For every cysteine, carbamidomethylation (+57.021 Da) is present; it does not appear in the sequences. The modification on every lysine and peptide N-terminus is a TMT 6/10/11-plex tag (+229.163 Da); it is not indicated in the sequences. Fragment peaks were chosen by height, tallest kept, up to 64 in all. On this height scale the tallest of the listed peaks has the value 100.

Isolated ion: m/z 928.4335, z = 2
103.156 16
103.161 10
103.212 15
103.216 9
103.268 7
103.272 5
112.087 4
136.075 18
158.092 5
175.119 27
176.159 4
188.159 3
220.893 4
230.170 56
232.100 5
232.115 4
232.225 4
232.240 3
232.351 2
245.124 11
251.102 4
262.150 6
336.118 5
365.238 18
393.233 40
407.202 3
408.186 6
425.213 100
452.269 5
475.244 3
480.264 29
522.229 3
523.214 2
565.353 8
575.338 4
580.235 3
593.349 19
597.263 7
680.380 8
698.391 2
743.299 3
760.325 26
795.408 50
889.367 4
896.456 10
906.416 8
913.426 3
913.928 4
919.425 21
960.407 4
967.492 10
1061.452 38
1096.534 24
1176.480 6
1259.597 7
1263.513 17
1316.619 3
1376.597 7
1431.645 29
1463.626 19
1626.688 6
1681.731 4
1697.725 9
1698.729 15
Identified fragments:
mz,ion
175.12,y1
262.15,y2
425.21,y3
597.26,y5
760.33,y6
889.37,y7
960.41,y8
1061.45,y9
1176.48,y10
1263.51,y11
1376.60,y12
1463.63,y13
393.23,b1
480.26,b2
593.35,b3
680.38,b4
795.41,b5
896.46,b6
967.49,b7
1096.53,b8
1259.60,b9
1316.62,b10
1431.65,b11
1681.73,b13
158.09,y1-NH3
245.12,y2-NH3
407.20,y3-H2O
408.19,y3-NH3
522.23,y4-H2O
523.21,y4-NH3
580.24,y5-NH3
743.30,y6-NH3
575.34,b3-H2O
365.24,a1
452.27,a2
565.35,a3
919.43,precursor-H2O^2+
251.10,internal-YS
336.12,internal-YGD
112.09,immonium R-NH3
136.08,immonium Y
230.17,tag ion
Leading candidate: YSISDTAEYGDYSR
Posterior probability: 0.99
Not ruled out: none in contention
Monoisotopic mass: 1854.8475 Da | Bond coverage: 13 of 13 | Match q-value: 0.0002 | Source protein: Ketol-acid reductoisomerase (NADP(+)) (ilvC, A0A6P1ZGI2) | Species: Oceanidesulfovibrio marinus | Observed mass: 1854.852 Da

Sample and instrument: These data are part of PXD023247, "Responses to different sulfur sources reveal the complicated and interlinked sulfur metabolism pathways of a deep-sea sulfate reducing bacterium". The specimen is from Oceanidesulfovibrio marinus. Sample conditions: run type: fraction series; strain: CS1; material: cells. Digest: trypsin. MS instrument: Q Exactive Plus | fragmentation: HCD.